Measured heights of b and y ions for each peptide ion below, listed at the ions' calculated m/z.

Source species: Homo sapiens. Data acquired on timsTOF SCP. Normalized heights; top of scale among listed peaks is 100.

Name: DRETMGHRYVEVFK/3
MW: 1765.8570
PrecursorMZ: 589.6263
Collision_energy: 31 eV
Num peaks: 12
294.181 46 y2
393.250 99 y3
492.227 56 b8++
502.226 58 b4
573.759 92 b9++
623.293 95 b10++
683.850 100 y11++
687.815 66 b11++
690.288 86 b6
737.349 77 b12++
810.883 58 b13++
983.448 50 b8

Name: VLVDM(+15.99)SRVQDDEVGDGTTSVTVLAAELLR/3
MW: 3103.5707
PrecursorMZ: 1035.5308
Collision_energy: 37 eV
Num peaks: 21
288.203 89 y2
401.287 58 y3
530.330 61 y4
601.367 60 y5
672.404 65 y6
715.914 90 y14++
751.861 52 b13++
780.372 65 b14++
785.488 49 y7
801.938 100 y16++
837.886 51 b15++
916.492 35 b8
916.920 39 b17++
967.444 14 b18++
985.604 33 y9
1060.494 50 b20++
1084.672 38 y10
1159.578 30 b10
1217.094 69 b23++
1252.613 40 b24++
1272.752 53 y12

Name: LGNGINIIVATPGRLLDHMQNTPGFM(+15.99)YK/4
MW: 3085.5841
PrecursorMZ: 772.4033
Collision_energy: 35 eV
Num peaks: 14
285.156 71 b3
342.177 44 b4
455.261 74 b5
457.212 74 y3
569.304 83 b6
682.388 72 b7
685.305 79 y11++
758.354 56 y6
795.472 36 b8
859.402 51 y7
859.502 92 b17++
1010.990 63 y17++
1061.514 7 y18++
1146.567 100 y20++

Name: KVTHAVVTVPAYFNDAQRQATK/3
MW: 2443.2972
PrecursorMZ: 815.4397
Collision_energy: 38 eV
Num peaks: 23
319.198 46 y3
329.218 71 b3
401.730 88 y7++
447.256 7 y4
466.277 77 b4
468.287 74 b9++
537.314 58 b5
636.383 50 b6
735.451 37 b7
755.376 70 y13++
764.420 22 b14++
802.453 82 y7
804.910 100 y14++
821.933 51 b15++
836.499 69 b8
904.968 72 y16++
935.567 25 b9
954.502 79 y17++
990.021 57 y18++
1031.523 35 y9
1158.608 68 y21++
1178.591 7 y10
1341.655 54 y11

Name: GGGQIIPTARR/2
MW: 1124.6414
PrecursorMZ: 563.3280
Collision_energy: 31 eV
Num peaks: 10
300.130 53 b4
413.214 79 b5
503.305 61 y4
526.298 20 b6
600.358 100 y5
713.442 36 y6
795.436 30 b9
826.526 7 y7
951.537 22 b10
954.584 44 y8

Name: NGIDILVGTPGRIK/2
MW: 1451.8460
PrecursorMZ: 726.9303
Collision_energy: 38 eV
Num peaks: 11
285.156 26 b3
400.183 100 b4
513.267 49 b5
570.372 60 y5
626.351 37 b6
725.419 20 b7
728.441 53 y7
827.510 25 y8
940.594 40 y9
1053.678 24 y10
1168.705 19 y11

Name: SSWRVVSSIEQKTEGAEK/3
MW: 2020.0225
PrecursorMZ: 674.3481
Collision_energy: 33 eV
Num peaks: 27
361.151 45 b3
404.214 56 y4
445.230 74 b8++
445.733 96 y8++
501.772 77 b9++
510.254 58 y9++
517.252 67 b4
533.257 53 y5
566.293 49 b10++
566.796 64 y10++
616.320 46 b5
634.304 51 y6
653.828 51 y12++
703.362 63 y13++
715.389 90 b6
762.399 60 y7
802.421 34 b7
809.415 87 b14++
873.444 77 b16++
889.453 49 b8
890.458 40 y8
923.987 78 y16++
1002.537 100 b9
1019.500 54 y9
1131.579 39 b10
1132.584 5 y10
1259.638 19 b11